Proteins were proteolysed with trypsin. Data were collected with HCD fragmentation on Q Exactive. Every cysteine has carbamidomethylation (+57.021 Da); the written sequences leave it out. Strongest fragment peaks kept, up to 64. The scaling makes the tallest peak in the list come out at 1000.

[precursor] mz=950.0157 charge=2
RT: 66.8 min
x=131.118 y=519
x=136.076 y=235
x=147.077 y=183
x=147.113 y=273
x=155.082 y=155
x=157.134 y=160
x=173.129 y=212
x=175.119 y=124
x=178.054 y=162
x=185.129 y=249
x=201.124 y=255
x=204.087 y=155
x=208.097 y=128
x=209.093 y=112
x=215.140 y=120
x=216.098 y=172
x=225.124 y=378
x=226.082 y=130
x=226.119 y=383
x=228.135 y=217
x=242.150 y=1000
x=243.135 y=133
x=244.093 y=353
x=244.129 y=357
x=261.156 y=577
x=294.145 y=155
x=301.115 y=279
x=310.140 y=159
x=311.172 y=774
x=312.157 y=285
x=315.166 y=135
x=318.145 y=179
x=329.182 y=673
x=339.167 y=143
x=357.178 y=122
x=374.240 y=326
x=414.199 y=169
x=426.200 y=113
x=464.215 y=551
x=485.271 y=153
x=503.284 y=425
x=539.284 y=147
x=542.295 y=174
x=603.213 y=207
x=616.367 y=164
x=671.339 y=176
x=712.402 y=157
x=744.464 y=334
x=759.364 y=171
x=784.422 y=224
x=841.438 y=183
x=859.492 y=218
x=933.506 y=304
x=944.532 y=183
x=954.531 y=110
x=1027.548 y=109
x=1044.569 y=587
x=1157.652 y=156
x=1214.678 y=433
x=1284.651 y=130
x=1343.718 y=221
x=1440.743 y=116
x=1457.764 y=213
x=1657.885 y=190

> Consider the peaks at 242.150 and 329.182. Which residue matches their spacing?
Spacing 87.032 -> serine (S), residue mass 87.032.

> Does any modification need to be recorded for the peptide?
Modifications to report: none.

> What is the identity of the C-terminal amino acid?
K, lysine.

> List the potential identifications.
LQSLNEGLGQDKIELNK
P(correct): 0.99
Lower-ranked matches: none

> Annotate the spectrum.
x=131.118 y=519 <n/a>
x=136.076 y=235 <n/a>
x=147.077 y=183 <n/a>
x=147.113 y=273 <y1>
x=155.082 y=155 <n/a>
x=157.134 y=160 <n/a>
x=173.129 y=212 <internal SL-CO>
x=175.119 y=124 <n/a>
x=178.054 y=162 <n/a>
x=185.129 y=249 <n/a>
x=201.124 y=255 <internal SL>
x=204.087 y=155 <n/a>
x=208.097 y=128 <n/a>
x=209.093 y=112 <n/a>
x=215.140 y=120 <internal IE-CO>
x=216.098 y=172 <internal QS>
x=225.124 y=378 <b2-NH3>
x=226.082 y=130 <internal NE-H2O>
x=226.119 y=383 <n/a>
x=228.135 y=217 <internal LN>
x=242.150 y=1000 <b2>
x=243.135 y=133 <internal IE>
x=244.093 y=353 <internal NE>
x=244.129 y=357 <y2-NH3>
x=261.156 y=577 <y2>
x=294.145 y=155 <n/a>
x=301.115 y=279 <internal NEG>
x=310.140 y=159 <n/a>
x=311.172 y=774 <b3-H2O>
x=312.157 y=285 <b3-NH3>
x=315.166 y=135 <internal SLN>
x=318.145 y=179 <n/a>
x=329.182 y=673 <b3>
x=339.167 y=143 <internal LNE-H2O>
x=357.178 y=122 <internal LNE>
x=374.240 y=326 <y3>
x=414.199 y=169 <internal LNEG>
x=426.200 y=113 <n/a>
x=464.215 y=551 <n/a>
x=485.271 y=153 <y4-H2O>
x=503.284 y=425 <y4>
x=539.284 y=147 <b5-NH3>
x=542.295 y=174 <n/a>
x=603.213 y=207 <n/a>
x=616.367 y=164 <y5>
x=671.339 y=176 <n/a>
x=712.402 y=157 <n/a>
x=744.464 y=334 <y6>
x=759.364 y=171 <n/a>
x=784.422 y=224 <n/a>
x=841.438 y=183 <n/a>
x=859.492 y=218 <y7>
x=933.506 y=304 <n/a>
x=944.532 y=183 <n/a>
x=954.531 y=110 <n/a>
x=1027.548 y=109 <y9-NH3>
x=1044.569 y=587 <y9>
x=1157.652 y=156 <y10>
x=1214.678 y=433 <y11>
x=1284.651 y=130 <n/a>
x=1343.718 y=221 <y12>
x=1440.743 y=116 <y13-NH3>
x=1457.764 y=213 <y13>
x=1657.885 y=190 <y15>

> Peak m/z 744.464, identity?
That peak, m/z 744.464, is y6: the last 6 residues (KIELNK), charge 1+.